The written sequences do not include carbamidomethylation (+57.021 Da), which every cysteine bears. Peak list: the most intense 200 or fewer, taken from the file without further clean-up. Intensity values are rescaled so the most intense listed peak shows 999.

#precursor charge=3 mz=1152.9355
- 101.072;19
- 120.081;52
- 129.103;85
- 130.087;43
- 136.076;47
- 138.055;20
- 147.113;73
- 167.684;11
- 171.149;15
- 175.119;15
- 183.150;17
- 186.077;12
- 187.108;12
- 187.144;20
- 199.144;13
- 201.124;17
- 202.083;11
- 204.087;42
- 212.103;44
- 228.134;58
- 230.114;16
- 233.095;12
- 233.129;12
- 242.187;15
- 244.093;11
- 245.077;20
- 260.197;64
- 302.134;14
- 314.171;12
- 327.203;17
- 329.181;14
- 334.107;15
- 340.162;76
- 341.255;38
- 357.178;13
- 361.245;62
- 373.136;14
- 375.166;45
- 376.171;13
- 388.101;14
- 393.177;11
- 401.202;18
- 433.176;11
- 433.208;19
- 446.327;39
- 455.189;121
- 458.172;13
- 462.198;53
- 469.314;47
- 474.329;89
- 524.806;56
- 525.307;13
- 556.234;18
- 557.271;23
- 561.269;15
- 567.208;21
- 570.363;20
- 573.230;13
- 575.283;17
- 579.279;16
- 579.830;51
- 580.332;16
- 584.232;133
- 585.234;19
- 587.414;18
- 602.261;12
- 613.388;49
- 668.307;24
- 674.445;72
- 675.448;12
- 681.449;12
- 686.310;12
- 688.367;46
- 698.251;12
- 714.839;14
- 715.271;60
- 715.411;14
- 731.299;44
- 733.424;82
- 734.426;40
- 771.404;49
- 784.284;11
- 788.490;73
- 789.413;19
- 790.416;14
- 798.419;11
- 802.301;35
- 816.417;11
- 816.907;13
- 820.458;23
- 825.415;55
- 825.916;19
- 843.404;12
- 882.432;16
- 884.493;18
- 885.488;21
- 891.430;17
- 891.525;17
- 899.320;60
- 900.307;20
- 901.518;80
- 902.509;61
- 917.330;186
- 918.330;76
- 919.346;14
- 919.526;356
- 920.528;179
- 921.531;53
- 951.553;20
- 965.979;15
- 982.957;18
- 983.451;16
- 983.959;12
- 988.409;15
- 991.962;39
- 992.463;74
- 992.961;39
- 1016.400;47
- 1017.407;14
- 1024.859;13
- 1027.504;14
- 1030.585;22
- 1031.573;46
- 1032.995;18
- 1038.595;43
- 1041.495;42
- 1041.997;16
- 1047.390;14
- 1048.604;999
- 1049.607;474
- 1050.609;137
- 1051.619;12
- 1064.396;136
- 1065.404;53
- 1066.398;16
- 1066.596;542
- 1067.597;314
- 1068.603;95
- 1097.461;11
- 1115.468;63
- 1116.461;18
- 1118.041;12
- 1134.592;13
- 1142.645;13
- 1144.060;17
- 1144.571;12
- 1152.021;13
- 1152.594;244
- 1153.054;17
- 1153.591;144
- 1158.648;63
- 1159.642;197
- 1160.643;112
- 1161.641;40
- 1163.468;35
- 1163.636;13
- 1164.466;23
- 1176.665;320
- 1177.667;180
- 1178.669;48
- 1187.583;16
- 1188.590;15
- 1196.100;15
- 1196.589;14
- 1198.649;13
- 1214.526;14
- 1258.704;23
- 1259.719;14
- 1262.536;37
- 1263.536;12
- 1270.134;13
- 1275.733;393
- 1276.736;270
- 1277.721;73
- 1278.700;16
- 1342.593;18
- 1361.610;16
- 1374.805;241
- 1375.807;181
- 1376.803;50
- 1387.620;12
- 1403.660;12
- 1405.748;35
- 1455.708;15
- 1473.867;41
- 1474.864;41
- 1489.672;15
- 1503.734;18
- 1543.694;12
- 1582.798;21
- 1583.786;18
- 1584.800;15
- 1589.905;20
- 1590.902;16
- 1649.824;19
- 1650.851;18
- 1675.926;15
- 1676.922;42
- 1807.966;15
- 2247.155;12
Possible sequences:
1) KLVQTYSVFPNQDEMSDVVVQPYNSLLTLK as its M+1 isotope (probable, 90%)
Modified residues: none
Monoisotopic mass: 3454.7694 Da
Explained intensity: 77%
Bond coverage: 24 of 29
Protein: Tubulin gamma-1 chain (TUBG1, P23258)
Location: 164-193
Taxon: Homo sapiens
Fragment annotation:
147.113 y1+
260.197 y2+
361.245 y3+
474.329 y4+
587.414 y5+
674.445 y6+
788.490 y7+
951.553 y8+
1048.604 y9+
524.806 y9++
1176.665 y10+
1275.733 y11+
1374.805 y12+
1473.867 y13+
1675.926 y15+
242.187 b2+
341.255 b3+
469.314 b4+
570.363 b5+
733.424 b6+
820.458 b7+
919.526 b8+
1066.596 b9+
1405.748 b12+
1649.824 b14+
825.415 b14++
991.962 b17++
1041.495 b18++
129.103 y1-H2O+
130.087 y1-NH3+
1030.585 y9-H2O+
1031.573 y9-NH3+
1158.648 y10-H2O+
1159.642 y10-NH3+
579.830 y10-H2O++
1258.704 y11-NH3+
715.411 b6-H2O+
901.518 b8-H2O+
816.907 b14-NH3++
982.957 b17-H2O++
1038.595 a9+
1152.594 precursor+++
171.149 int. VV-CO
187.108 int. SV
199.144 int. VV
201.124 int. SL
202.083 int. NS
212.103 int. PN
228.134 int. VQ
230.114 int. QT
244.093 int. QD
245.077 int. DE
302.134 int. SDV
314.171 int. DVV
327.203 int. VVQ
329.181 int. VQT
334.107 int. MSD
340.162 int. PNQ
373.136 int. QDE
375.166 int. PYN
393.177 int. QTY
401.202 int. SDVV
433.176 int. MSDV
455.189 int. PNQD
462.198 int. PYNS
575.283 int. PYNSL
584.232 int. PNQDE
688.367 int. PYNSLL
715.271 int. PNQDEM
101.072 imm Q
120.081 imm F
136.076 imm Y
376.171 int. PYN isotope
525.307 y9++ isotope
580.332 y10-H2O++ isotope
585.234 int. PNQDE isotope
675.448 y6+ isotope
734.426 b6+ isotope
825.916 b14++ isotope
920.528 b8+ isotope
921.531 b8+ 2nd isotope
983.451 b17-H2O++ isotope
983.959 b17-H2O++ 2nd isotope
992.463 b17++ isotope
992.961 b17++ 2nd isotope
1041.997 b18++ isotope
1049.607 y9+ isotope
1050.609 y9+ 2nd isotope
1051.619 y9+ 3rd isotope
1067.597 b9+ isotope
1068.603 b9+ 2nd isotope
1160.643 y10-NH3+ isotope
1161.641 y10-NH3+ 2nd isotope
1177.667 y10+ isotope
1178.669 y10+ 2nd isotope
1276.736 y11+ isotope
1375.807 y12+ isotope
1376.803 y12+ 2nd isotope
1474.864 y13+ isotope
1676.922 y15+ isotope

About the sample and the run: Origin (species): Homo sapiens. Recorded for this sample: material: kidney tissue; method: LC-MS/MS, Q Exactive HF. Proteolytic enzyme: trypsin. Fragmentation used: HCD.